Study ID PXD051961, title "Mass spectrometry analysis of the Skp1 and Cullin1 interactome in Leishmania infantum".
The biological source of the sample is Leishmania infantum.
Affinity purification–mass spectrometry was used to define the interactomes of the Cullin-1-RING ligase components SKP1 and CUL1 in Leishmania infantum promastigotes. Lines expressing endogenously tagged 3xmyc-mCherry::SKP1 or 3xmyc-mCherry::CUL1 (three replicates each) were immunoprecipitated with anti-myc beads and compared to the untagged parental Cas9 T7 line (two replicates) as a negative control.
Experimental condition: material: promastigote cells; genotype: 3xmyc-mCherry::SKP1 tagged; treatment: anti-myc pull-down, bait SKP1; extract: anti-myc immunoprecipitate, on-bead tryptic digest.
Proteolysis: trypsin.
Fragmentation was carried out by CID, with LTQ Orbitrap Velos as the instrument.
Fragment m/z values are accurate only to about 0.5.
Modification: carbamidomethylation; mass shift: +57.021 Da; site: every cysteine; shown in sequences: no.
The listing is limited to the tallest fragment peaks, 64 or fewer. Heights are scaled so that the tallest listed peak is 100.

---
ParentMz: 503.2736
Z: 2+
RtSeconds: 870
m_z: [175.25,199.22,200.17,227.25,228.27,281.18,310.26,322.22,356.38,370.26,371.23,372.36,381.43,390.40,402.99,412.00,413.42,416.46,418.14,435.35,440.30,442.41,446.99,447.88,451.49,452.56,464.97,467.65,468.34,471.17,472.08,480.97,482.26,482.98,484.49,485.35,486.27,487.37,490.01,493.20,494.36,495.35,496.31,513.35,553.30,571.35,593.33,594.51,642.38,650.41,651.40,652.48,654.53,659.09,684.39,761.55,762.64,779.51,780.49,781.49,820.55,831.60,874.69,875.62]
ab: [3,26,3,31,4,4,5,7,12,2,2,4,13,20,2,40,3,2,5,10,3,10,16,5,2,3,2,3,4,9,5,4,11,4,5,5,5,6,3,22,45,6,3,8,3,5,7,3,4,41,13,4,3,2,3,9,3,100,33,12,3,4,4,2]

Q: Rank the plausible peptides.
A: LLEGSAIM[Oxidation]R, probability 99%

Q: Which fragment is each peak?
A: 175.25 -> y1 | 199.22 -> a2 | 227.25 -> b2 | 322.22 -> y2 | 356.38 -> b3 | 381.43 -> y7-H2O++ | 390.40 -> y7++ | 413.42 -> b4 | 435.35 -> y3 | 446.99 -> y8++ | 482.26 -> b5-H2O | 494.36 -> parent-H2O++ | 553.30 -> b6-H2O | 571.35 -> b6 | 593.33 -> y5 | 594.51 -> y5 M+1 | 650.41 -> y6 | 651.40 -> y6 M+1 | 684.39 -> b7 | 779.51 -> y7 | 780.49 -> y7 M+1 | 831.60 -> b8